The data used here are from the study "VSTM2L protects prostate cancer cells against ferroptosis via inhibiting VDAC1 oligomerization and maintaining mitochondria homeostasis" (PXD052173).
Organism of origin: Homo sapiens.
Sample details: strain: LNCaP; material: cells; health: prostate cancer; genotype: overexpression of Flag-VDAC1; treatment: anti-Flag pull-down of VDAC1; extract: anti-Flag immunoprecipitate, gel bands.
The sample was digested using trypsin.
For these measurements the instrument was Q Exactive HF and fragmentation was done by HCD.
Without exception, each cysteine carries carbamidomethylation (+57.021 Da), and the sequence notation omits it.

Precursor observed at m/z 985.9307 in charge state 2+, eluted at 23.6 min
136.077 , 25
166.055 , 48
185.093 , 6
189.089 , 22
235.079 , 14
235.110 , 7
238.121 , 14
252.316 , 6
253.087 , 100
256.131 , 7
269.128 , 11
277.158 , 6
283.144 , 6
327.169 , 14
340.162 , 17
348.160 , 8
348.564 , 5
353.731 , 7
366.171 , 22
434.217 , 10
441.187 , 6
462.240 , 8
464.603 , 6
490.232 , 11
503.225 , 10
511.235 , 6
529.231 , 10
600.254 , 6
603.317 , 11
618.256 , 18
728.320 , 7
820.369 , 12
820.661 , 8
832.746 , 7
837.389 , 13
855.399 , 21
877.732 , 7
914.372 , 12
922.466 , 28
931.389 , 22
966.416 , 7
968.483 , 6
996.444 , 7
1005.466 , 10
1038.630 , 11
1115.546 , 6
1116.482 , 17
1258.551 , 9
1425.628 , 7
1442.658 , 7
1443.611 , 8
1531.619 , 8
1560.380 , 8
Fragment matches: 253.087 -> y2; 166.055 -> y1; 136.077 -> imm(Y); 931.389 -> b10; 366.171 -> y3; 189.089 -> y2-CH4SO; 855.399 -> y8; 618.256 -> PGNAYD internal; 1116.482 -> b12; 340.162 -> b4; 327.169 -> PSAA internal; 235.079 -> y2-H2O; 238.121 -> PSA-H2O internal; 837.389 -> y8-H2O; 914.372 -> b10-NH3; 490.232 -> PSAAY internal; 603.317 -> PSAAYL internal; 269.128 -> PGN internal; 529.231 -> y4; 503.225 -> PGNAY internal; 348.160 -> y3-H2O; 1442.658 -> b16; 256.131 -> PSA internal; 1425.628 -> b16-NH3; 235.110 -> AY internal; 966.416 -> y9-NH3; 283.144 -> b3; 185.093 -> PS internal; 511.235 -> y4-H2O; 277.158 -> YL internal
Potential peptides:
1. GQPGNAYDGAGQPSAAYLSM[Oxidation], probable
Elemental formula: C83H123N23O31S | Monoisotopic mass: 1969.8476 Da | Explained intensity: 72% | Protein: RNA-binding protein 14 (RBM14, Q96PK6) | Organism: Homo sapiens | Observed mass: 1969.847 Da | Order taken from the database: G1-P3, N5-A10, G11-Q12, P13-A16